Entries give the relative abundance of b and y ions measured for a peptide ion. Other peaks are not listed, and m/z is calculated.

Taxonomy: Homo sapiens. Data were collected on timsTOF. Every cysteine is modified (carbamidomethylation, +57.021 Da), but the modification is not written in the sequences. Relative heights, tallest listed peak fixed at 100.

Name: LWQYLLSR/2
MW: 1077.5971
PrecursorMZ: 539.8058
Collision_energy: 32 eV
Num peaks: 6
300.171 15 b2
375.235 38 y3
488.319 13 y4
651.382 100 y5
779.441 77 y6
965.520 19 y7

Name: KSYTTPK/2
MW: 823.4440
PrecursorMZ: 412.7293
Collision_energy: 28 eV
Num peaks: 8
244.166 56 y2
345.213 21 y3
379.198 14 b3
446.261 10 y4
581.293 24 b5
609.324 100 y5
678.346 39 b6
696.356 87 y6

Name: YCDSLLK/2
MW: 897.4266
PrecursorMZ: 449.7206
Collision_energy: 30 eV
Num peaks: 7
260.197 69 y2
373.281 33 y3
439.128 30 b3
460.313 60 y4
526.160 100 b4
575.340 78 y5
735.371 77 y6

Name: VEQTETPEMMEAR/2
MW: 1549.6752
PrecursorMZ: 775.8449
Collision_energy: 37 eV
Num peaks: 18
229.118 15 b2
246.156 17 y2
357.177 42 b3
375.199 28 y3
458.225 28 b4
506.239 13 y4
587.267 35 b5
637.280 57 y5
688.315 33 b6
766.322 15 y6
863.375 100 y7
964.423 25 y8
1045.451 7 b9
1093.465 39 y9
1176.491 3 b10
1194.513 24 y10
1322.572 25 y11
1451.614 14 y12

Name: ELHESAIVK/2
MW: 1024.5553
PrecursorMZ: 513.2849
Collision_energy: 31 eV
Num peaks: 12
246.181 39 y2
359.265 45 y3
380.193 83 b3
430.302 26 y4
509.235 73 b4
517.334 77 y5
596.267 56 b5
646.377 60 y6
667.305 100 b6
780.389 69 b7
783.436 64 y7
879.457 25 b8

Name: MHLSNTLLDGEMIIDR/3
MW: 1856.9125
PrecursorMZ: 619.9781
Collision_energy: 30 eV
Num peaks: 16
382.191 42 b3
403.230 45 y3
455.744 36 b8 2+
469.223 43 b4
516.314 55 y4
583.266 6 b5
647.354 100 y5
684.313 61 b6
776.397 62 y6
797.397 85 b7
833.419 42 y7
910.482 60 b8
948.445 73 y8
1061.530 71 y9
1082.530 27 b10
1211.573 19 b11

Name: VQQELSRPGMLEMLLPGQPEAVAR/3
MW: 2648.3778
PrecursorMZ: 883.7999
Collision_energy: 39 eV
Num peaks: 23
345.224 12 y3
462.749 61 y9 2+
485.235 19 b4
519.291 51 y10 2+
563.787 50 b10 2+
598.320 38 b5
620.329 30 b11 2+
642.357 63 y6
684.851 40 b12 2+
685.352 23 b6
750.371 19 b13 2+
770.416 46 y7
806.913 76 b14 2+
827.437 29 y8
841.453 30 b7
863.455 32 b15 2+
924.490 100 y9
983.024 40 y18 2+
995.527 21 b9
1026.540 25 y19 2+
1037.574 44 y10
1211.633 23 y22 2+
1239.651 15 b11

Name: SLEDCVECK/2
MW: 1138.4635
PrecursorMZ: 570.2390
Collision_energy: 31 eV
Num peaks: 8
307.143 72 y2
330.166 76 b3
436.186 73 y3
445.193 62 b4
535.254 58 y4
695.285 100 y5
810.312 41 y6
939.355 70 y7

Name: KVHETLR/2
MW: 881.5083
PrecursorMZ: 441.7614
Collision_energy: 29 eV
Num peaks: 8
288.203 22 y2
365.230 17 b3
389.251 17 y3
494.272 28 b4
518.293 48 y4
595.320 21 b5
655.352 56 y5
754.421 100 y6